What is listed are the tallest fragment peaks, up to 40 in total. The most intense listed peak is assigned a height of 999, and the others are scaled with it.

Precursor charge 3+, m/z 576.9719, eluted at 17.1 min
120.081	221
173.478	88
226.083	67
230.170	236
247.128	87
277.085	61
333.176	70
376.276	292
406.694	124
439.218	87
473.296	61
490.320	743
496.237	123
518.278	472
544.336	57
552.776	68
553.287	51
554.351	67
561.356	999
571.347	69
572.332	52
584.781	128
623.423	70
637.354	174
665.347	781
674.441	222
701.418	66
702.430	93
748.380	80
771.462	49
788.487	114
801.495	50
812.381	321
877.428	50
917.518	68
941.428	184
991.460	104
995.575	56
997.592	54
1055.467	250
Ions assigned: 376.28: y1, 490.32: y2, 561.36: y3, 674.44: y4, 788.49: y5, 917.52: y6, 518.28: b3, 665.35: b4, 812.38: b5, 941.43: b6, 1055.47: b7, 473.30: y2-17, 544.34: y3-17, 771.46: y5-17, 748.38: b5-64, 877.43: b6-64, 637.35: a4, 277.09: internal M[Oxidation]E, 120.08: immonium F, 230.17: tag ion
Leading candidate: [TMT6plex]-SSNFM[Oxidation]ENLANK[TMT6plex] (0.99)
Explained intensity: 78% | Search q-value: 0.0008 | Protein: Ferroxidase-like protein (FOX1, Q8LL91) | Organism: Chlamydomonas reinhardtii | Precursor neutral mass: 1727.894 Da

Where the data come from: Origin (species): Chlamydomonas reinhardtii. Sample details: material: extracellular vesicles from culture medium. The protein sample was treated with trypsin for digestion. MS instrument: Orbitrap Fusion | fragmentation: HCD.